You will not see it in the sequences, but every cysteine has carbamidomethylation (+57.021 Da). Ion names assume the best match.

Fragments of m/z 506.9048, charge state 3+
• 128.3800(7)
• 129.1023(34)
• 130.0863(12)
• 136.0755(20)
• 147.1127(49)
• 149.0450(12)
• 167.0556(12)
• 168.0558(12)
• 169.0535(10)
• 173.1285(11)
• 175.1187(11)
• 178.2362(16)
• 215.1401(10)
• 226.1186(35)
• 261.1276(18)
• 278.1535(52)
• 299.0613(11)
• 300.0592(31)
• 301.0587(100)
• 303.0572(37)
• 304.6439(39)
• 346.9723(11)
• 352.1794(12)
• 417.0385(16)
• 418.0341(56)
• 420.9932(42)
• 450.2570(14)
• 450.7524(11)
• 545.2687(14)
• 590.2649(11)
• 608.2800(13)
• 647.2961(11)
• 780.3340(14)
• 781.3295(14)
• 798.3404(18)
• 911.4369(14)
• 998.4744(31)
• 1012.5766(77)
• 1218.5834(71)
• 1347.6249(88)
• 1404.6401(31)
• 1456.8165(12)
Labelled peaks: 278.1535 is y(2) | 147.1127 is y(1) | 304.6439 is b(6)++ | 226.1186 is b(2) | 129.1023 is y(1)-H2O | 998.4744 is y(8) | 136.0755 is imm(Y) | 798.3404 is y(6) | 261.1276 is b(5)++ | 780.3340 is y(6)-H2O | 911.4369 is y(7) | 608.2800 is b(6) | 130.0863 is y(1)-NH3 | 352.1794 is b(7)-H2O++ | 647.2961 is y(11)++ | 590.2649 is b(6)-H2O
Candidate peptides:
- PQSAHSIQNYDMK (prob. 99%)
Molecular formula: C64H99N19O22S; Theoretical neutral mass: 1517.6933 Da; Mass error: -0.5 ppm; Backbone bonds with an ion: 6 of 12; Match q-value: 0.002; Protein: Titin isoform X1 (LOC113495447, A0A7E5VNR1); Species: Trichoplusia ni; Measured neutral mass: 1517.693 Da

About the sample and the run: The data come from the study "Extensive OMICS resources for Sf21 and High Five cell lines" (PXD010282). The study's record names Spodoptera frugiperda and Trichoplusia ni. Sample conditions: strain: High Five; material: cells; extract: tryptic peptides, high pH reversed-phase prefractionated; method: MaxQuant Andromeda peak list, HCD FTMS. Digestion was done with trypsin. Fragment m/z values are singly charged equivalents where a charge could be assigned, and as recorded otherwise.